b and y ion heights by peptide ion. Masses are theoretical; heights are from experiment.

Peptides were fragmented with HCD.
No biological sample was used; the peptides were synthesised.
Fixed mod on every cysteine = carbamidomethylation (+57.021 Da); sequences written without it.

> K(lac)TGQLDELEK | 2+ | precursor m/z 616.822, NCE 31
147.113	453	y1
276.155	226	y2
302.171	316	b2
359.193	99	b3
389.239	148	y3
479.248	50	b8^2
487.251	55	b4
518.282	246	y4
543.769	4	b9^2
633.309	113	y5
715.362	45	b6
746.393	192	y6
844.405	12	b7
874.452	39	y7
931.473	999	y8
957.489	12	b8
1032.521	650	y9

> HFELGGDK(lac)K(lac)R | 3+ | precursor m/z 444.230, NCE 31
175.119	936	y1
188.121	49	y2^2
207.592	13	b3^2
285.135	450	b2
288.179	263	y3^2
345.693	261	y4^2
374.203	283	y5^2
375.235	813	y2
402.714	29	y6^2
414.177	999	b3
527.261	195	b4
575.351	548	y3
584.283	360	b5
641.304	152	b6
690.378	444	y4
747.400	291	y5
756.331	247	b7
804.421	208	y6
917.505	7	y7

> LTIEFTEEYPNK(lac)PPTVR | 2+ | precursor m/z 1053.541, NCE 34
175.119	202	y1
215.139	124	b2
457.266	61	b4
472.288	48	y4
569.341	697	y5
980.552	999	y8
1143.616	322	y9
1272.658	177	y10
1401.701	150	y11
1502.749	198	y12
1649.817	111	y13
1778.859	34	y14

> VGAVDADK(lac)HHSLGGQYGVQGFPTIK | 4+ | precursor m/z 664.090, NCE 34
147.113	130	y1
157.097	197	b2
228.134	300	b3
229.652	45	y4^2
260.197	137	y2
303.186	13	y5^2
327.203	61	b4
361.245	98	y3
395.727	40	y7^2
442.230	46	b5
445.261	17	y8^2
458.297	745	y4
515.587	27	b15^3
551.767	18	b10^2
595.283	67	b11^2
605.366	110	y5
628.294	32	b7
651.826	49	b12^2
662.387	703	y6
680.336	64	b13^2
708.847	174	b14^2
772.876	999	b15^2
790.446	513	y7
828.410	22	b8
854.408	130	b16^2
882.919	639	b17^2
889.514	94	y8
932.453	72	b18^2
946.536	110	y9
965.469	50	b9
996.482	9	b19^2
1024.993	22	b20^2
1102.528	61	b10
1109.599	13	y10
1189.560	35	b11
1302.644	29	b12
1359.665	15	b13
1416.687	36	b14
1544.745	10	b15

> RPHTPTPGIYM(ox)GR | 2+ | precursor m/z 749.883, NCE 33
175.119	608	y1
232.140	283	y2
254.161	999	b2
422.725	276	b8^2
479.267	179	b9^2
492.268	233	b4
560.799	231	b10^2
690.368	561	b6
809.397	189	y7
844.442	237	b8
957.526	610	b9
1007.498	464	y9
1108.546	165	y10
1120.590	353	b10
1245.604	264	y11
1324.647	161	b12
1342.657	602	y12

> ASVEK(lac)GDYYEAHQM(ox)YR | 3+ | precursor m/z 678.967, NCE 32
159.076	763	b2
175.119	841	y1
243.112	16	y3^2
258.145	429	b3
307.142	34	y4^2
338.182	51	y2
375.671	52	y5^2
387.187	97	b4
475.711	129	y7^2
543.243	36	b9^2
557.243	426	y8^2
587.304	84	b5
607.764	150	b10^2
613.276	153	y4
638.774	300	y9^2
643.283	77	b11^2
696.288	159	y10^2
724.799	999	y11^2
750.335	200	y5
821.372	356	y6
824.857	548	y12^2
889.378	246	y13^2
938.912	49	y14^2
950.415	274	y7
1113.478	309	y8
1276.542	33	y9
1448.590	191	y11

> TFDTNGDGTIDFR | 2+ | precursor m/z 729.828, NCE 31
175.119	538	y1
249.123	372	b2
322.187	999	y2
364.150	384	b3
437.214	111	y3
440.712	3	y8^2
465.198	127	b4
550.298	57	y4
579.241	88	b5
651.346	46	y5
708.367	579	y6
808.311	6	b8
823.394	185	y7
880.416	513	y8
994.459	233	y9
1095.506	181	y10
1210.533	437	y11
1284.538	7	b12
1357.602	4	y12

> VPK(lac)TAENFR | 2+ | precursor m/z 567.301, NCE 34
175.119	58	y1
197.128	38	b2
322.187	17	y2
369.182	6	y6^2
397.245	89	b3
436.230	43	y3
469.241	44	y7^2
498.292	9	b4
517.767	999	y8^2
565.273	46	y4
636.310	154	y5
737.358	597	y6
937.474	367	y7
1034.526	110	y8

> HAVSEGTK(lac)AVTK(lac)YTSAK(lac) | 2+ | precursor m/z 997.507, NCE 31
110.071	110	Imm-H
209.103	165	b2
219.134	999	y1
290.171	543	y2
308.172	133	b3
377.203	294	y3
395.204	49	b4
441.719	36	b8^2
477.238	78	b9^2
478.251	260	y4
521.277	6	y8^2
524.246	76	b5
526.772	14	b10^2
577.296	35	b11^2
581.268	44	b6
641.314	180	y5
677.354	25	b12^2
682.315	58	b7
800.409	16	y13^2
841.430	14	y6
843.925	17	y14^2
882.432	257	b8
942.478	91	y7
953.469	184	b9
1052.537	395	b10
1112.583	7	y9
1153.585	158	b11
1353.701	166	b12
1516.764	46	b13
1599.811	32	y13
1617.812	17	b14
1704.844	19	b15
1775.881	8	b16

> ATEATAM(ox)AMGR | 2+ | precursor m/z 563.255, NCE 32
173.092	999	b2
175.119	148	y1
232.140	477	y2
291.130	75	y5^2
302.135	464	b3
326.649	79	y6^2
363.181	220	y3
373.172	181	b4
377.173	142	y7^2
412.691	42	y8^2
434.218	547	y4
474.219	56	b5
477.213	33	y9^2
527.736	9	y10^2
581.253	638	y5
652.291	784	y6
692.292	21	b7
753.338	974	y7
763.329	21	b8
824.375	956	y8
894.370	8	b9
951.391	1	b10
953.418	596	y9
1054.466	11	y10